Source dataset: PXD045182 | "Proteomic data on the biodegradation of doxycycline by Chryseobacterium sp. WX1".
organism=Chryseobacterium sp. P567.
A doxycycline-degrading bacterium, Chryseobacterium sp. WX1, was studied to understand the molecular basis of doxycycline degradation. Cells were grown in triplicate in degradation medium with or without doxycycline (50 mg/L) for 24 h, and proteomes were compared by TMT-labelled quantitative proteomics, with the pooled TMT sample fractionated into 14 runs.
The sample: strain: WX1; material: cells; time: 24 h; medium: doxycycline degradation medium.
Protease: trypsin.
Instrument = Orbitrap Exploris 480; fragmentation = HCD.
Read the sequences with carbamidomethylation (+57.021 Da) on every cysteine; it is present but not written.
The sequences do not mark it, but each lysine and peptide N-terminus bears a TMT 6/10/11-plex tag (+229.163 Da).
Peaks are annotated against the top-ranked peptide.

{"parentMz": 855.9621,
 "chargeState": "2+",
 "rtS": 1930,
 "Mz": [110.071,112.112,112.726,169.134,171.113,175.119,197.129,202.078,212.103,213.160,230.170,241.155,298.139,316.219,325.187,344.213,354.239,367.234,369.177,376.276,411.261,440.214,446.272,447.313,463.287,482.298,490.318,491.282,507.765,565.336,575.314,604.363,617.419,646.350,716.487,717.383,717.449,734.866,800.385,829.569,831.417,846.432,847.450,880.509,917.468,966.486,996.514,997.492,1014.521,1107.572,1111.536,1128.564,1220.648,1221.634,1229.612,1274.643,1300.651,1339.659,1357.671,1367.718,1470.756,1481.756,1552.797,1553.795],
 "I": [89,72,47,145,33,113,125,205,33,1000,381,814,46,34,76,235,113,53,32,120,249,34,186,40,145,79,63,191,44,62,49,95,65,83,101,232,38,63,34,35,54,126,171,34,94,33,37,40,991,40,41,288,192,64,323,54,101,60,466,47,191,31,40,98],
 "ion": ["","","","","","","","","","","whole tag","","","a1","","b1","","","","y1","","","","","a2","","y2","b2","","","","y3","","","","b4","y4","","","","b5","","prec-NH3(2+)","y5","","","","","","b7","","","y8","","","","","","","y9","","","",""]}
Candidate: NFPENYLNNK [0.99]
Modifications: only the fixed ones
Calculated mass: 1709.9143 Da
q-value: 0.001